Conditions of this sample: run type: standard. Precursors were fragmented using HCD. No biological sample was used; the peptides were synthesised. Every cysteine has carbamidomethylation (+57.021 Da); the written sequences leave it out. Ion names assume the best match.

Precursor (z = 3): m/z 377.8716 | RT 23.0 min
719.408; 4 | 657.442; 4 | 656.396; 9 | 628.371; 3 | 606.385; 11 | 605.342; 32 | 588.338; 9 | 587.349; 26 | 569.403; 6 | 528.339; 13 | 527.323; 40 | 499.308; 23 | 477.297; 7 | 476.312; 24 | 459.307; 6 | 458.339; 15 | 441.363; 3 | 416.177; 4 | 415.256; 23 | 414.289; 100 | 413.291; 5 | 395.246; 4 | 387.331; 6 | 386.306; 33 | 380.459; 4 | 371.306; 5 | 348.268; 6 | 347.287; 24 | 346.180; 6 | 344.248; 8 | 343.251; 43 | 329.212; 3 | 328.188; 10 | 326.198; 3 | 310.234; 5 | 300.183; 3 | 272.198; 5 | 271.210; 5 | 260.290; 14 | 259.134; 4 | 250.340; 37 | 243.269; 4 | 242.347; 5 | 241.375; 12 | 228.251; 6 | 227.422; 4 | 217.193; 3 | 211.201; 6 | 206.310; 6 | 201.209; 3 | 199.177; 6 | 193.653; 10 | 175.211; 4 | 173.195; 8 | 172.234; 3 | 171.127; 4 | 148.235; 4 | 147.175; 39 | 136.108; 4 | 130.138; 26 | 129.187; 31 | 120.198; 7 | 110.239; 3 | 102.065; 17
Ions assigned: none
Peptide candidates:
#1 ARDALEESLK	0.60
#2 none of these	0.40
Observed mass: 1130.593 Da